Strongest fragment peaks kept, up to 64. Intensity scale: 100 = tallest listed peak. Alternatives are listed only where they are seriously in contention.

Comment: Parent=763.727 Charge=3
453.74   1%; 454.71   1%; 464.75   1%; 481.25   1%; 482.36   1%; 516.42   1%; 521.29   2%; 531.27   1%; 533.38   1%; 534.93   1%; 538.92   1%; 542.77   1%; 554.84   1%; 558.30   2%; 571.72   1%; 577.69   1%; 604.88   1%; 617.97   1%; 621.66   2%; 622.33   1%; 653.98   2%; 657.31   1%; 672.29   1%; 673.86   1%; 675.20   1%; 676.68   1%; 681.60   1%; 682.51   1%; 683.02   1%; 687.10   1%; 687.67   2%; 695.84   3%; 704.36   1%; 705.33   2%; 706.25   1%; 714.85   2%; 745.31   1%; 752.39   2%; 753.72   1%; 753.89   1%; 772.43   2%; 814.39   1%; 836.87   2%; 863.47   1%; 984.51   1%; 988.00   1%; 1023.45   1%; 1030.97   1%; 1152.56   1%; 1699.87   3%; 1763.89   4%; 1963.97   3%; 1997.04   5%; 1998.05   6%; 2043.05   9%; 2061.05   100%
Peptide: VEPTVM[Oxidation]ILTHSSDQTLSVSTK (90%)
Calculated monoisotopic mass: 2288.1570 Da
Share of listed intensity explained: 73%
Backbone bonds with an ion: 8 of 20
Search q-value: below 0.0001
Measured neutral mass: 2288.159 Da
Residues whose order the peaks leave open: V1-E2, T4-V5, M6-I7, T9-H10, S11-D13, Q14-L16, S17-K21
Fragment assignments:
2061.05  y19
2043.05  y19-H2O
1998.05  y19-CH4SO+i
1997.04  y19-CH4SO
1763.89  y16
1699.87  y16-CH4SO
1963.97  y18
695.84  y13^2
521.29  y5
752.39  y14^2
558.30  int PTVM[Oxidation]I
863.47  y8
481.25  y9-NH3^2
1152.56  y11

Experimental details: Proteolytic enzyme: trypsin. Run on timsTOF Pro.